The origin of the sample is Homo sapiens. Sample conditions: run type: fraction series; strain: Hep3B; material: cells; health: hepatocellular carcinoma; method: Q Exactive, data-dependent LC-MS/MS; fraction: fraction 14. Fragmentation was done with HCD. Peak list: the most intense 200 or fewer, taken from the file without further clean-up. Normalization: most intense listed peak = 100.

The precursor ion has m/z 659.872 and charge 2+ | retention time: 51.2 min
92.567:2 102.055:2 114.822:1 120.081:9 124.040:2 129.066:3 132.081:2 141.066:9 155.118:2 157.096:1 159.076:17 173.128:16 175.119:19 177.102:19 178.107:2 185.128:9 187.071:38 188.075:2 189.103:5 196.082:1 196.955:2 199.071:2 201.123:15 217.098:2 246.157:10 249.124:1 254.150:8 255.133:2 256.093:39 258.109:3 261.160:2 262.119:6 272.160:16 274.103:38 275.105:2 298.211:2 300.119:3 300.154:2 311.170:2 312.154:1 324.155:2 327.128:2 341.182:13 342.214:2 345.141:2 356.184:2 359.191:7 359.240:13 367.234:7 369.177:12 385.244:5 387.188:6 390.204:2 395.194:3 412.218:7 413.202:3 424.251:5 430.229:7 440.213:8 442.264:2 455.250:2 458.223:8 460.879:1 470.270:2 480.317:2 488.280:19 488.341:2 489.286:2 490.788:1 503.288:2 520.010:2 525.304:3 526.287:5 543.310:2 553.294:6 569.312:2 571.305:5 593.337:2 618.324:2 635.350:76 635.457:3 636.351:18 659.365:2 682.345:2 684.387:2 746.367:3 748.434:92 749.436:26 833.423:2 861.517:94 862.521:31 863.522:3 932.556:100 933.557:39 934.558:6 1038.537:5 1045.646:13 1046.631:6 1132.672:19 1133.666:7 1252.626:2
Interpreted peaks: y(1) at 175.119, y(2) at 246.157, y(3) at 359.240, y(4) at 488.280, y(5) at 635.350, y(6) at 748.434, y(7) at 861.517, y(8) at 932.556, y(9) at 1045.646, y(10) at 1132.672, b(2) at 187.071, b(3) at 274.103, b(4) at 387.188, b(5) at 458.223, b(6) at 571.305, b(7) at 684.387, y(3)-NH3 at 342.214, y(4)-H2O at 470.270, y(5)-NH3 at 618.324, b(3)-H2O at 256.093, b(4)-H2O at 369.177, b(5)-H2O at 440.213, b(6)-H2O at 553.294, a(2) at 159.076, a(4) at 359.191, a(5) at 430.229, a(6) at 543.310, internal SL-CO at 173.128, internal LA at 185.128, internal SL at 201.123, internal SLA-H2O at 254.150, internal LF at 261.160, internal SLA at 272.160, internal LAL at 298.211, internal SLAL at 385.244, internal LFE at 390.204, internal LLFE at 503.288, E immonium at 102.055, F immonium at 120.081, b(2) M+1 at 188.075, b(3) M+1 at 275.105, y(4) M+1 at 489.286, y(5) M+1 at 636.351, y(6) M+1 at 749.436, y(7) M+1 at 862.521, y(7) M+2 at 863.522, y(8) M+1 at 933.557, y(8) M+2 at 934.558, y(10) M+1 at 1133.666
What it could be:
* GESLALLFELAR [confident]
PTMs: none
Chemical formula: C60H99N15O18
Bonds covered: 10 of 11
Order not fixed by the main ion series: G1-E2